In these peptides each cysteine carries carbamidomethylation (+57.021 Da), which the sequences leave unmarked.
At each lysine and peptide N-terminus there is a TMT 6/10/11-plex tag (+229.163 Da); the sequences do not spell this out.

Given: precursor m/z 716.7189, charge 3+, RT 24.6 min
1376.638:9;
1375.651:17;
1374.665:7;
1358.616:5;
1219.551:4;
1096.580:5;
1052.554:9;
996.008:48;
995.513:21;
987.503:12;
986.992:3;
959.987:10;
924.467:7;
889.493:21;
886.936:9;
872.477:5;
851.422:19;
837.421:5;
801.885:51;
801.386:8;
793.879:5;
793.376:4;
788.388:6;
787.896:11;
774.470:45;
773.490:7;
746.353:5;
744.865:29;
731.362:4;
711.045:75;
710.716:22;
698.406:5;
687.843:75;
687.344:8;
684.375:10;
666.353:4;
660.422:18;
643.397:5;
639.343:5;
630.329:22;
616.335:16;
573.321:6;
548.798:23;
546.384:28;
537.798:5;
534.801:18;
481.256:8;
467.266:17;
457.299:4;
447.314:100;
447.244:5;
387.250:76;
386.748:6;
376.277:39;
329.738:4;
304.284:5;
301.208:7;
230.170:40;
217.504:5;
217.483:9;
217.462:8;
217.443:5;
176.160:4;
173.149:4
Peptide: AKDCYYDNNVAK
ID confidence: 99%
Elemental formula: C86[13C]12H153N20[15N]3O28S | Precursor error: +2.7 ppm | Matched intensity: 73% | Protein match: Basement membrane-specific heparan sulfate proteoglycan core protein (Lama1, D4A409) | Precursor neutral mass: 2147.135 Da | Stretches of unproven order: none
Annotation:
| m/z | ion |
|---|---|
| 447.314 | y2 |
| 387.250 | b3²⁺ |
| 687.843 | b7²⁺ |
| 711.045 | parent-NH3³⁺ |
| 801.885 | b9²⁺ |
| 774.470 | y5 |
| 230.170 | tag ion |
| 376.277 | y1 |
| 744.865 | b8²⁺ |
| 546.384 | y3 |
| 548.798 | b5²⁺ |
| 710.716 | parent-H2O³⁺ |
| 630.329 | b6²⁺ |
| 889.493 | y6 |
| 851.422 | b10²⁺ |
| 660.422 | y4 |
| 467.266 | b4²⁺ |
| 1375.651 | y9 |
| 1052.554 | y7 |
| 886.936 | b11²⁺ |
| 1374.665 | b7 |
| 301.208 | b1 |
| 773.490 | b3 |
| 924.467 | y11²⁺ |
| 643.397 | y4-NH3 |
| 1358.616 | y9-NH3 |
| 1096.580 | b5 |
| 872.477 | y6-NH3 |
| 793.879 | b9-NH3²⁺ isotope |
| 329.738 | b2²⁺ |
| 793.376 | b9-NH3²⁺ |

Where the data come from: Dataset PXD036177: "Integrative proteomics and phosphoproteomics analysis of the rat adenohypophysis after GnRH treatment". organism=Rattus norvegicus. Recorded for this sample: material: adenohypophysis; multiplexed conditions: negative control and GnRH (gonadorelin) treated. Cleavage enzyme: trypsin. Acquisition details: instrument Q Exactive HF, fragmentation HCD.